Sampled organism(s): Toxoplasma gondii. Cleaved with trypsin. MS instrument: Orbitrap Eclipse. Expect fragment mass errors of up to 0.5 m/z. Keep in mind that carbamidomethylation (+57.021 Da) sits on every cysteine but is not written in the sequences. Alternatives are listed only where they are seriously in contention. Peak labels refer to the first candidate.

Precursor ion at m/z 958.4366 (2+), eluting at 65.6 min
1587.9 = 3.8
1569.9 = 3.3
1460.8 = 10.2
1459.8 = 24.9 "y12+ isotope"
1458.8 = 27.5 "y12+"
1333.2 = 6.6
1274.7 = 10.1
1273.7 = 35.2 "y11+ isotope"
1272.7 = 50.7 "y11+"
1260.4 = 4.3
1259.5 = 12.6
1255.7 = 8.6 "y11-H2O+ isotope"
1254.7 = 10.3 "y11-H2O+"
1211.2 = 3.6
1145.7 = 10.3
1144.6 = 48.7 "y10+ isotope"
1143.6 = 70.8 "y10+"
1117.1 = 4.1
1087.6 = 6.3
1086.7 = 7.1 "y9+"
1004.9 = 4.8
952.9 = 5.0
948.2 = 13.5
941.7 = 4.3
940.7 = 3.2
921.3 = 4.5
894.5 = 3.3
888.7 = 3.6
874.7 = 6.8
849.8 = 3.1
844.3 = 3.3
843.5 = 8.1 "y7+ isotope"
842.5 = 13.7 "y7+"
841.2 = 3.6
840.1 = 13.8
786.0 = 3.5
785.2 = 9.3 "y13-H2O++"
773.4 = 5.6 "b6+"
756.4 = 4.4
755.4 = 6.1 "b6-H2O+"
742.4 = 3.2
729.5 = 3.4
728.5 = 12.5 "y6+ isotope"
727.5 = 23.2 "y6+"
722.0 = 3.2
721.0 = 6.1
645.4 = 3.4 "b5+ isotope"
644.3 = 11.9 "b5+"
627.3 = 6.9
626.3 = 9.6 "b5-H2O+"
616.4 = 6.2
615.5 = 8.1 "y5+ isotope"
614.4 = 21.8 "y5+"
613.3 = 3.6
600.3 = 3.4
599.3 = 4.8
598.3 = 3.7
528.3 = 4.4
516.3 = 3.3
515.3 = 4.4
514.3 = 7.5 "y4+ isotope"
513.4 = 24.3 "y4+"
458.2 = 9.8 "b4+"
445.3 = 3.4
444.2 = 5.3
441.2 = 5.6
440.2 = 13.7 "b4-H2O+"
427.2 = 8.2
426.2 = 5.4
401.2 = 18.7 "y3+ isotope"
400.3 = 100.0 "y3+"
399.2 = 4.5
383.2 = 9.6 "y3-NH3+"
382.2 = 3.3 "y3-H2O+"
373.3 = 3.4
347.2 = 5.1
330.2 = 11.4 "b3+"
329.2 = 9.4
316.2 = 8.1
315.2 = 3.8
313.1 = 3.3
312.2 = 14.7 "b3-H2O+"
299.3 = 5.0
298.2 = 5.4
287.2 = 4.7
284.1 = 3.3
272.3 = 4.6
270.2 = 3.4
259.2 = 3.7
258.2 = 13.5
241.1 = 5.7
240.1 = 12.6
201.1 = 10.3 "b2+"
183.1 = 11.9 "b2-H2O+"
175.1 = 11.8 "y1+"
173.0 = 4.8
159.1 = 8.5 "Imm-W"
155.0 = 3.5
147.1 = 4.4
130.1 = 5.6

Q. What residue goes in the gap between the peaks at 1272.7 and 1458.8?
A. Gap 186.1: tryptophan (W), residue mass 186.1.

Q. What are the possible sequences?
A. EAEQWEGEDDLTLPQR
Probability correct: 99%

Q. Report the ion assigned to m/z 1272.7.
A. The peak at m/z 1272.7 is assigned to y11+, which represents the last 11 residues (EGEDDLTLPQR), charge 1+.

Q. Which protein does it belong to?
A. Apicomplexan specific, related protein (TGME49_219500, S8FZF3), residues 50 to 65.